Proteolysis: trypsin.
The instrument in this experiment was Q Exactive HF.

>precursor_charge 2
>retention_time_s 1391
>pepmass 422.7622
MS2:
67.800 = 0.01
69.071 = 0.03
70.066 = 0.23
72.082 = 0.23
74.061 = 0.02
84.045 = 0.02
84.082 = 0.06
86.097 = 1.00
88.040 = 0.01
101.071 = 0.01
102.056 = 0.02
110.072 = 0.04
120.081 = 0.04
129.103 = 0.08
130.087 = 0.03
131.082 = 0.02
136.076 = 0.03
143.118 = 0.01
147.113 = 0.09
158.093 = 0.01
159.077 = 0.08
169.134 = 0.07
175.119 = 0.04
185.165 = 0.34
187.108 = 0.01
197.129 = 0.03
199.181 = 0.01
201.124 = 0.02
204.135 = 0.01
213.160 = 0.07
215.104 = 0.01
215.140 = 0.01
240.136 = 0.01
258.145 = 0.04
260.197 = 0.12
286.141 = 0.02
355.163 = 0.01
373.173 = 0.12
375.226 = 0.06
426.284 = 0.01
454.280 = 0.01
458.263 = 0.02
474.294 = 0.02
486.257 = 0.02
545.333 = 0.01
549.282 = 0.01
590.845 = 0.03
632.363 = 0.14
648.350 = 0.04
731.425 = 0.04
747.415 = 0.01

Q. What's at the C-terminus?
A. Lysine (K)

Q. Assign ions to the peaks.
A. 147.113 = y1+ +K | 260.197 = y2+ +I | 375.226 = y3+ +D | 474.294 = y4+ +V | 545.333 = y5+ +A | 632.363 = y6+ +S | 731.425 = y7+ +V | 213.160 = b2+ +IV | 129.103 = y1-H2O+ | 130.087 = y1-NH3+ | 185.165 = a2+ | 131.082 = SA-CO internal | 159.077 = SA internal | 187.108 = VS internal | 215.104 = VD internal | 240.136 = VSA-H2O internal | 258.145 = VSA internal | 286.141 = AVD internal | 373.173 = SAVD internal | 72.082 = Imm-V | 84.082 = Imm-K-NH3 | 86.097 = Imm-L/I | 88.040 = Imm-D

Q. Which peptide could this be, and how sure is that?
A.
- IVSAVDIK (very strong, 99%)

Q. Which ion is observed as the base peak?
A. m/z: 86.097 | Ion: Imm-L/I | Description: the immonium ion of leucine or isoleucine